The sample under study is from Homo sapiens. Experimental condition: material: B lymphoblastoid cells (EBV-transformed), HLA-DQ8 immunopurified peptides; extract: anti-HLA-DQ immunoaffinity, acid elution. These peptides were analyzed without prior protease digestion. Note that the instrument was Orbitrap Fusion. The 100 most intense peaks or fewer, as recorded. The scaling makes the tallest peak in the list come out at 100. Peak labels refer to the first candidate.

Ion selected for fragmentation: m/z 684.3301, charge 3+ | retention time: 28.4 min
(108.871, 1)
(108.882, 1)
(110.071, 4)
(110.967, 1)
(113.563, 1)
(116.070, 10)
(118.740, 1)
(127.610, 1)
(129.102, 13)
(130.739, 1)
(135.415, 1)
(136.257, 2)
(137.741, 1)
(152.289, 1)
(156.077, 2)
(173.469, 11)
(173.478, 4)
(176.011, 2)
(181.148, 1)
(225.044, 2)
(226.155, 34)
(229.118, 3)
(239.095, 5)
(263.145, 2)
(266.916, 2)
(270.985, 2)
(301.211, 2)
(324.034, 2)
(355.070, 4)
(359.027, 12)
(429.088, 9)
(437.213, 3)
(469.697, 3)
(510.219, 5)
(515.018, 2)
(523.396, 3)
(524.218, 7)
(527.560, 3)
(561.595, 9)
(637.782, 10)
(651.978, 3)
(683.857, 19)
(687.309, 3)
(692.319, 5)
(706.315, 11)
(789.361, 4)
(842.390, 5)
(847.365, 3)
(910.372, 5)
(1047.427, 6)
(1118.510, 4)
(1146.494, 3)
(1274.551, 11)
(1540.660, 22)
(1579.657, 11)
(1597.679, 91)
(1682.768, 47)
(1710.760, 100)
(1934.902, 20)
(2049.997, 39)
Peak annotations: 1710.760 is b14 | 1597.679 is b13 | 1682.768 is a14 | 226.155 is y2-H2O | 1540.660 is b12 | 1579.657 is b13-H2O | 1274.551 is b10 | 706.315 is b5 | 116.070 is y1 | 637.782 is b10 2+ | 524.218 is b8 2+ | 1047.427 is b8 | 910.372 is b7 | 1118.510 is a9 | 110.071 is imm H | 789.361 is b6-H2O | 1146.494 is b9 | 847.365 is b14-NH3 2+ | 437.213 is internal HEGL
Peptide call: EEQRYTCHVQHEGLPKP (firm, 99%)
Modifications: none
Elemental formula: C88H135N27O28S
Monoisotopic mass: 2049.9691 Da
Precursor error: -0.3 ppm
Backbone bonds with an ion: 9 of 16